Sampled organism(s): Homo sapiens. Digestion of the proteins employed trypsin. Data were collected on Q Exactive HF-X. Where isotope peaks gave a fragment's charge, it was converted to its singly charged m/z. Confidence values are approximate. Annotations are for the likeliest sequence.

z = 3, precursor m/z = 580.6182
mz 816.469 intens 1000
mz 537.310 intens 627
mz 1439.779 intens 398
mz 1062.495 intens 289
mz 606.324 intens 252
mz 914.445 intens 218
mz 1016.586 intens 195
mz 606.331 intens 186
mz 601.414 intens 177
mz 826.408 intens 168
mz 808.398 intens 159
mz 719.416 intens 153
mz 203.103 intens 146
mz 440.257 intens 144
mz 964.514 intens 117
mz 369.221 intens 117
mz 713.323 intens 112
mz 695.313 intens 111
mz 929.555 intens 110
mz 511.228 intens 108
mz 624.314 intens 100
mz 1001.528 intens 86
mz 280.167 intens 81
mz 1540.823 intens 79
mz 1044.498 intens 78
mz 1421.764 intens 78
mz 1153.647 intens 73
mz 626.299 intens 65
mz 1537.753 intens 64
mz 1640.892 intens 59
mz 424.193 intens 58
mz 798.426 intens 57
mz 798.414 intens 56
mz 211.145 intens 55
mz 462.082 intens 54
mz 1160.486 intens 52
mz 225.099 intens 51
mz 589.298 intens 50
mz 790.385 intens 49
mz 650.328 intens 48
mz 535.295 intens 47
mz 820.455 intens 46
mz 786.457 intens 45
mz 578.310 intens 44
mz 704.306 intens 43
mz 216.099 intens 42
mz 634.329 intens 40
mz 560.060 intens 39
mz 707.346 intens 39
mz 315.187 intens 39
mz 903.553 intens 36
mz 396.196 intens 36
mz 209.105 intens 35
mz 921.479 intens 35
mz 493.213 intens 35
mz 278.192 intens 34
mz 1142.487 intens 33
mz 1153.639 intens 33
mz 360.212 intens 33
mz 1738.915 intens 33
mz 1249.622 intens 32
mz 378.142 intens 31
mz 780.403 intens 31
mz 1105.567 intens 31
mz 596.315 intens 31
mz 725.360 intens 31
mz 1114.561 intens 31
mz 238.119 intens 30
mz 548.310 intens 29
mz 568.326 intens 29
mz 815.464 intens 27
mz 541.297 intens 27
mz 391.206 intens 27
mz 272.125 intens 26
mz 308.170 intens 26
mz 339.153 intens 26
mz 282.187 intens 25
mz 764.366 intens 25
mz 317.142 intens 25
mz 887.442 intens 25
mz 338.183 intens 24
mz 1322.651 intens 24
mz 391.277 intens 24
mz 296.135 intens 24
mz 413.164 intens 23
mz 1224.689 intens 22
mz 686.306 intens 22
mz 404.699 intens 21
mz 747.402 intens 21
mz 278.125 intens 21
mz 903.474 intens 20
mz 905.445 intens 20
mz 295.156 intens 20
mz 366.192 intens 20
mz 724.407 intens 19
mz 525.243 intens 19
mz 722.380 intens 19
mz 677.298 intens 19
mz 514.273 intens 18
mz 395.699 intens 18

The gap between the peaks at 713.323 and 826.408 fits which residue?
The residue matching the gap of 113.085 is leucine or isoleucine (L/I), residue mass 113.084.

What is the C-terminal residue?
The residue is arginine (R).

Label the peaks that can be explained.
282.187: y_2, 369.221: y_3, 440.257: y_4, 537.310: y_5, 704.306: y_6, 914.445: y_8, 514.273: y_9++, 1114.561: y_10, 1322.651: y_12, 1537.753: y_14, 203.103: b_2, 713.323: b_7, 826.408: b_8, 606.331: y_6-H3PO4, 719.416: y_7-H3PO4, 360.212: y_7-H3PO4++, 816.469: y_8-H3PO4, 929.555: y_9-H3PO4, 1016.586: y_10-H3PO4, 1153.639: y_11-H3PO4, 1224.689: y_12-H3PO4, 1439.779: y_14-H3PO4, 1540.823: y_15-H3PO4, 272.125: b_3-H2O, 695.313: b_7-H2O, 808.398: b_8-H2O, 404.699: b_8-H2O++, 905.445: b_9-H2O, 1105.567: b_11-H3PO4, 798.414: a_8, 209.105: int. AH, 211.145: int. LP, 216.099: int. SQ, 225.099: int. HS, 278.125: int. AHS-H2O, 296.135: int. AHS, 338.183: int. HSL, 378.142: int. PLS[Phospho], 424.193: int. SQAH

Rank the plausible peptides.
#1 TTSQAHSLPLS[Phospho]PASTR[Label:13C(6)] (prob. 99%)

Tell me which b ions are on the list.
b2, b7 and b8.

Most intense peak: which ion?
For m/z 816.469, the assignment is y_8-H3PO4: the last 8 residues (PLSPASTR), charge 1+ after loss of phosphoric acid.